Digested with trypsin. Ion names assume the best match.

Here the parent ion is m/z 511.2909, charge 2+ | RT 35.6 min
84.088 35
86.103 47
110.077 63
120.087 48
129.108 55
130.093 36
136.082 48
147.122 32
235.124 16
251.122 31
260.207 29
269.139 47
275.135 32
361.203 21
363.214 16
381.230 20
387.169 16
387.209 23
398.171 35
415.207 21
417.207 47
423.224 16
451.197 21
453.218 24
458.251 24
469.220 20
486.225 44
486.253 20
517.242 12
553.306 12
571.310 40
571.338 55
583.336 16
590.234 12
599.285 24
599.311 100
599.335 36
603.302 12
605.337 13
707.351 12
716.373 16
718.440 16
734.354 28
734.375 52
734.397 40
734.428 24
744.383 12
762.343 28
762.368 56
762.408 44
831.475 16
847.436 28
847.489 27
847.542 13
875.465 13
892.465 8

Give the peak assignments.
415.207 = b3, 486.225 = b4, 599.311 = b5, 762.368 = b6, 875.465 = b7, 718.440 = y6-H2O, 398.171 = b3-NH3, 469.220 = b4-NH3, 744.383 = b6-H2O, 387.209 = a3, 571.310 = a5, 734.375 = a6

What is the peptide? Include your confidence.
EREALYLK (very high, 99%)